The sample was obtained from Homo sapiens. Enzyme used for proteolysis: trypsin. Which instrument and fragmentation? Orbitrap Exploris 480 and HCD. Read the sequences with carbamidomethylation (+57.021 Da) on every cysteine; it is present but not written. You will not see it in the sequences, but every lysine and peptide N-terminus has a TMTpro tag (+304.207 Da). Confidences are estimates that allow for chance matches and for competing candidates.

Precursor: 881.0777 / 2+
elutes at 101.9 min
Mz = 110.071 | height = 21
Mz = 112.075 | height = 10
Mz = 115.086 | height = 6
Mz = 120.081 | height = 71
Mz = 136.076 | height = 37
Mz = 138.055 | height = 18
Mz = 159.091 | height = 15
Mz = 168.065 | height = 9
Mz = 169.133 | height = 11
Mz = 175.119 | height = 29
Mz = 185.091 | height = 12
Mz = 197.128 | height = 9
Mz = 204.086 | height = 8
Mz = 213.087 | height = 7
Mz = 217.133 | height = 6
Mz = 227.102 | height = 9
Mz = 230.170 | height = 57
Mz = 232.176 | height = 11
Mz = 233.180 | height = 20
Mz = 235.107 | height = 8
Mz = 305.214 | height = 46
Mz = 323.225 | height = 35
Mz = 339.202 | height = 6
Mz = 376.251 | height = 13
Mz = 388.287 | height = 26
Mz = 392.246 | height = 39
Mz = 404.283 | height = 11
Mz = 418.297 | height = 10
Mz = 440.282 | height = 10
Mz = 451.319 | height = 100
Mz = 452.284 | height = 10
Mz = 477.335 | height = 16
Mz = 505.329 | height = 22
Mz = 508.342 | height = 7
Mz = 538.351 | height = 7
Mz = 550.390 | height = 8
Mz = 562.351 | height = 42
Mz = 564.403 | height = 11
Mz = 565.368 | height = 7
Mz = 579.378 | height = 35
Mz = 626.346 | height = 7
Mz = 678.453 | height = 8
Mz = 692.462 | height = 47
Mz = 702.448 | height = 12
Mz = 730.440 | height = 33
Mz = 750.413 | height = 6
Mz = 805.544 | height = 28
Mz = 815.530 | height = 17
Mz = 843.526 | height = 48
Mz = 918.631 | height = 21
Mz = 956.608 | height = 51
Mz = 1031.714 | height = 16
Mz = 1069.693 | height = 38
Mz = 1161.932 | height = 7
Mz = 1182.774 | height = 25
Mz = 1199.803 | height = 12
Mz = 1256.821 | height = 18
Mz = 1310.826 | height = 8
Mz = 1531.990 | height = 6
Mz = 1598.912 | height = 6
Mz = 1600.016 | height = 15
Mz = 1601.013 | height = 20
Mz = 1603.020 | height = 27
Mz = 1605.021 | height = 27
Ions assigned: y(1) +K at 451.319, y(2) +Q at 579.378, y(3) +L at 692.462, y(4) +L at 805.544, y(5) +L at 918.631, y(6) +L at 1031.714, y(8) +PA at 1199.803, y(9) +G at 1256.821, b(1) +S at 392.246, b(2) +L at 505.329, b(3) +G at 562.351, b(5) +PA at 730.440, b(6) +L at 843.526, b(7) +L at 956.608, b(8) +L at 1069.693, b(9) +L at 1182.774, b(10) +Q at 1310.826, a(2) at 477.335, a(5) at 702.448, a(6) at 815.530, int LGPA at 339.202, intact tag at 305.214
Assignment: SLGPALLLLQK (0.99)
Chemical formula: C70[13C]14H147N15[15N]4O20
Error: -0.7 ppm
Cleavages seen: 9 of 10
From protein: Matrix metalloproteinase-9 (MMP9, P14780)
Location: 66-76
Measured neutral mass: 1760.141 Da